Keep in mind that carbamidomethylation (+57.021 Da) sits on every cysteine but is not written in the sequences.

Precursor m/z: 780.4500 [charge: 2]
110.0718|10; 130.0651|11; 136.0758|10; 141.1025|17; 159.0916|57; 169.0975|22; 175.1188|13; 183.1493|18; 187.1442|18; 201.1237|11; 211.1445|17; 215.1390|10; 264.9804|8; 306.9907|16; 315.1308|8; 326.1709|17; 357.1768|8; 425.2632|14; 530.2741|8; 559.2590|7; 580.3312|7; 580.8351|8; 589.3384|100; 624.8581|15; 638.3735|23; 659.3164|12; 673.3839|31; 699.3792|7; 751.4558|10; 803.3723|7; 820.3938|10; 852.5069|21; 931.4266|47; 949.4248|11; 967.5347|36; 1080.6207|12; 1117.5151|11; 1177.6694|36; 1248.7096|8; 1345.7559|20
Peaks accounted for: y1+ 175.12; y3+ 425.26; y5+ 638.37; y6+ 751.46; y7+ 852.51; y8+ 967.53; y9+ 1080.62; y10+ 1177.67; y10++ 589.34; y11+ 1248.71; y11++ 624.86; y12+ 1345.76; y12++ 673.38; b2+ 215.14; y10-H2O++ 580.33; a2+ 187.14; PA-CO internal 141.10; PA internal 169.10; LP-CO internal 183.15; LP internal 211.14; PLD internal 326.17; H immonium 110.07; y10-H2O++ M+1 580.84
Proposed sequence: TLPAPLDTINVHLR (very strong)
Mods: none
Calculated monoisotopic mass: 1558.8831 Da
Precursor neutral mass: 1558.885 Da
Residues the ladder does not order: T1-L2, N10-V11, H12-L13

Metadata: The specimen is from Homo sapiens. Acquired with HCD fragmentation.